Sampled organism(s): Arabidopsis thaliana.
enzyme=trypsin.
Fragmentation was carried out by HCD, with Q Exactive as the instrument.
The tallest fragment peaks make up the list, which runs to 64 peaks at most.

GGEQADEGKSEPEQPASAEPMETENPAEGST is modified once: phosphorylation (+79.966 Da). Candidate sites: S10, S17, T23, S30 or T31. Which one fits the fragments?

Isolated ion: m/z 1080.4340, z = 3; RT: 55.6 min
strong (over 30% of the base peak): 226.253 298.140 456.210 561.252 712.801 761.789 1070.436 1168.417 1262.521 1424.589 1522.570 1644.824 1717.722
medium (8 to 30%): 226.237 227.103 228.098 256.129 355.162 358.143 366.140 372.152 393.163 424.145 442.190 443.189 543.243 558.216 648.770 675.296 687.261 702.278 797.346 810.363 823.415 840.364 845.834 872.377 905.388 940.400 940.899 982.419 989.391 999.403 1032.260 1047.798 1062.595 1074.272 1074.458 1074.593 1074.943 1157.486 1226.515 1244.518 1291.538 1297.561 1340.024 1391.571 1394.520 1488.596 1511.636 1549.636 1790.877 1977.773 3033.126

For b11 at 1168.417, b14 at 1522.570 and y17 at 1717.722, S10 gives a match and placement on S17 gives none. On the basis of y12 at 1262.521, b14 at 1522.570 and y17 at 1717.722, the site that fits is S10, not T23. For y6 at 561.252, y12 at 1262.521 and b14 at 1522.570, S10 gives a match and placement on S30 gives none. The modification is placed on S10, which gives GGEQADEGKS[+79.9663]EPEQPASAEPMETENPAEGST.

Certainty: firm, 99%
Peak identities:
393.163 → y4
561.252 → y6 +PA
675.296 → y7 +N
905.388 → y9 +TE
1262.521 → y12 +PME
1391.571 → y13 +E
1549.636 → y15 +SA
1717.722 → y17 +PA
999.403 → y28+++
372.152 → b4
443.189 → b5 +A
558.216 → b6 +D
687.261 → b7 +E
872.377 → b9 +GK
1168.417 → b11 +S[+79.9663]E
1394.520 → b13 +PE
1522.570 → b14 +Q
761.789 → b14++
845.834 → b16++ +PA
1977.773 → b19 +SAE
989.391 → b19++
1340.024 → b25++
1488.596 → b28++ +PAE
543.243 → y6-H2O
1244.518 → y12-H2O
1070.436 → b11-H3PO4
648.770 → b13-H3PO4++
1424.589 → b14-H3PO4
712.801 → b14-H3PO4++
840.364 → b17-H3PO4++
940.400 → b19-H3PO4++
1511.636 → b30-H3PO4++
227.103 → internal EP
256.129 → internal PAS
298.140 → internal AEP
355.162 → internal PEQ
358.143 → internal EPM
442.190 → internal TENP
456.210 → internal PASAE
702.278 → internal PMETEN
940.899 → b19-H3PO4++ M+1